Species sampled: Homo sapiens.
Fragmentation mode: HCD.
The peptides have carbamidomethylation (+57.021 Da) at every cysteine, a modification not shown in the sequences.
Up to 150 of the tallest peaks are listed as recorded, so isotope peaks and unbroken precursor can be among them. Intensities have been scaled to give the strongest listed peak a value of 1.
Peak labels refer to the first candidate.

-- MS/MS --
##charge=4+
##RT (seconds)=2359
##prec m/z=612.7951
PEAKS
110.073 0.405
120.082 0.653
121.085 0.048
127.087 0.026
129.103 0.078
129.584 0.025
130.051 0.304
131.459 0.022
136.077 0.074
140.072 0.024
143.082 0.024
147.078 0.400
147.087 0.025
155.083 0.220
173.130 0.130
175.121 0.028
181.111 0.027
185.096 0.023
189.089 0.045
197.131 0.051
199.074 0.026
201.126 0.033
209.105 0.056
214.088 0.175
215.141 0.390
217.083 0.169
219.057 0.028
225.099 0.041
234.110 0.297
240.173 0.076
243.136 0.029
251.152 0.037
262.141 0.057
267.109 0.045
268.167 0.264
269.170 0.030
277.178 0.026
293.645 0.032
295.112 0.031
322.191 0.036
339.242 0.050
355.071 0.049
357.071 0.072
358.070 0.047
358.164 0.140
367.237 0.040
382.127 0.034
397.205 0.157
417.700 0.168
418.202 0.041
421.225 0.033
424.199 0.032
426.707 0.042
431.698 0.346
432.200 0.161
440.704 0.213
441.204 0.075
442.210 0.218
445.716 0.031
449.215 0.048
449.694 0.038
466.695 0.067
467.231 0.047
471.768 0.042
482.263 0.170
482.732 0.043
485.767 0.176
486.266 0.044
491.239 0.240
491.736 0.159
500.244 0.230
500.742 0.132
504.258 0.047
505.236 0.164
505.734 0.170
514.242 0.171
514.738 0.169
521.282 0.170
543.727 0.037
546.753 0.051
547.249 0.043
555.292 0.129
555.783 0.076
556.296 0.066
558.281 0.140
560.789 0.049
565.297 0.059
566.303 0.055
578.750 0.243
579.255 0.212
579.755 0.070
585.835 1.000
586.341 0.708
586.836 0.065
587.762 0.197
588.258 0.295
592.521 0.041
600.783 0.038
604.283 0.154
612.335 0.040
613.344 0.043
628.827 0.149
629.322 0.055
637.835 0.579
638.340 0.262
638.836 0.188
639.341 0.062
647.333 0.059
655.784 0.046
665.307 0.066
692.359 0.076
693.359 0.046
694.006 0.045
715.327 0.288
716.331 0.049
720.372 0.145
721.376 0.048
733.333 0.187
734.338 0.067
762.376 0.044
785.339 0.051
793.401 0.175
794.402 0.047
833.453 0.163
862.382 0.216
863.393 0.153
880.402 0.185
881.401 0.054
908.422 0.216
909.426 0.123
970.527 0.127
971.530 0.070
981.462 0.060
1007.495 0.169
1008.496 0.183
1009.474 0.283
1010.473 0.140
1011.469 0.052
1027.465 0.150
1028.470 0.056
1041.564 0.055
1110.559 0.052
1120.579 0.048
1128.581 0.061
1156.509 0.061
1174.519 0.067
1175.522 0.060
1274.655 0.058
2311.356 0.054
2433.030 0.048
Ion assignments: 110.073 = imm H, 120.082 = imm F, 121.085 = imm F isotope, 127.087 = internal-PG-28, 130.051 = y1-17, 147.078 = y1, 155.083 = internal-PG, 173.130 = internal-LS-28, 181.111 = internal-HA-28, 201.126 = internal-LS, 209.105 = internal-HA, 215.141 = a2, 217.083 = y2-17, 225.099 = internal-SH, 234.110 = y2, 243.136 = b2, 251.152 = internal-HI, 267.109 = internal-HE, 268.167 = internal-PGL, 269.170 = internal-PGL isotope, 293.645 = b5-18^2+, 295.112 = internal-FM[Oxidation], 322.191 = internal-IHA, 358.164 = b6-18^2+, 367.237 = internal-PGLV, 397.205 = y7^2+, 424.199 = y4-18, 431.698 = b7-18^2+, 432.200 = b7-18^2+ isotope, 440.704 = b7^2+, 441.204 = b7^2+ isotope, 442.210 = y4, 445.716 = y8-18^2+, 449.215 = b4-18, 467.231 = b4, 482.263 = internal-PGLVD, 504.258 = y9^2+, 505.236 = b8-18^2+, 505.734 = b8-18^2+ isotope, 514.242 = b8^2+, 514.738 = b8^2+ isotope, 555.292 = y5, 556.296 = y5 isotope, 560.789 = y10^2+, 578.750 = b9-18^2+, 579.255 = b9-18^2+ isotope, 579.755 = b9-18^2+ 2nd isotope, 587.762 = b9^2+, 604.283 = b5, 628.827 = y12-18^2+, 637.835 = y12^2+, 638.340 = y12^2+ isotope, 638.836 = y12^2+ 2nd isotope, 639.341 = y12^2+ 3rd isotope, 655.784 = b11-18^2+, 692.359 = y6, 693.359 = y6 isotope, 715.327 = b18^3+, 733.333 = b6, 734.338 = b6 isotope, 793.401 = y7, 794.402 = y7 isotope, 862.382 = b7-18, 880.402 = b7, 881.401 = b7 isotope, 908.422 = y8, 909.426 = y8 isotope, 1007.495 = y9, 1008.496 = y9 isotope, 1009.474 = b8-18, 1010.473 = b8-18 isotope, 1011.469 = b8-18 2nd isotope, 1027.465 = b8, 1028.470 = b8 isotope, 1120.579 = y10, 1156.509 = b9-18, 1174.519 = b9, 1175.522 = b9 isotope, 1274.655 = y12
Rank 1: ELSHHEFFM[Oxidation]PGLVDTHIHASQ
Conf.: confident
Lower-ranked matches: none
Calculated mass: 2447.1328 Da | Matched intensity: 63% | Protein: Guanine deaminase (GDA, Q9Y2T3) | Residues: 67-87 | Measured neutral mass: 2447.151 Da